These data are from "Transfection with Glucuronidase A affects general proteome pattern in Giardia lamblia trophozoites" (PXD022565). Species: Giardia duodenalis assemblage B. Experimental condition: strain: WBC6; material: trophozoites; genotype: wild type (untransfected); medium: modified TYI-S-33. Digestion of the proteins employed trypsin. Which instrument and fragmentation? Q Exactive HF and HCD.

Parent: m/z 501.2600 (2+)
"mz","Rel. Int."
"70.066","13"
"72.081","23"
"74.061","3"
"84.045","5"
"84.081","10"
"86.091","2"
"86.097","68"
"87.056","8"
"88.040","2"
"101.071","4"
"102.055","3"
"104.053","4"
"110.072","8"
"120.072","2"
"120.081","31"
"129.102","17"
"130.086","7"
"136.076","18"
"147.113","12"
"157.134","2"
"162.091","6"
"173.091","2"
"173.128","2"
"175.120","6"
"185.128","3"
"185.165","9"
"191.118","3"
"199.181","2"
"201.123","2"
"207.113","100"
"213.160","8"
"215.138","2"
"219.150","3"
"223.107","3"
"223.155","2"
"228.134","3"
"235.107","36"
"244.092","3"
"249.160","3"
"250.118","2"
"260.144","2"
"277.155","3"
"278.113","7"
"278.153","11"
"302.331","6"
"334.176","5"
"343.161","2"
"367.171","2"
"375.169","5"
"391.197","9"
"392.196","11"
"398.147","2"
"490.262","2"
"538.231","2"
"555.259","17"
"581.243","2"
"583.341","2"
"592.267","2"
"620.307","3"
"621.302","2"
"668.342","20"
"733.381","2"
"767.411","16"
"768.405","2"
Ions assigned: 147.11 y(1), 278.15 y(2), 392.20 y(3), 555.26 y(4), 668.34 y(5), 767.41 y(6), 235.11 b(2), 334.18 b(3), 129.10 y(1)-H2O, 130.09 y(1)-NH3, 260.14 y(2)-H2O, 375.17 y(3)-NH3, 538.23 y(4)-NH3, 207.11 a(2), 185.17 VL-CO internal, 213.16 VL internal, 249.16 LY-CO internal, 250.12 YN-CO internal, 277.16 LY internal, 278.11 YN internal, 391.20 LYN internal, 490.26 VLYN internal, 72.08 immonium V, 84.08 immonium K-NH3, 86.10 immonium L/I, 87.06 immonium N, 104.05 immonium M, 120.08 immonium F, 136.08 immonium Y
Proposed peptides: {"SFVLYNMK": "99%"}
Monoisotopic mass: 1000.5052 Da
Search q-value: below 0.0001
Order not fixed by the main ion series: S1-F2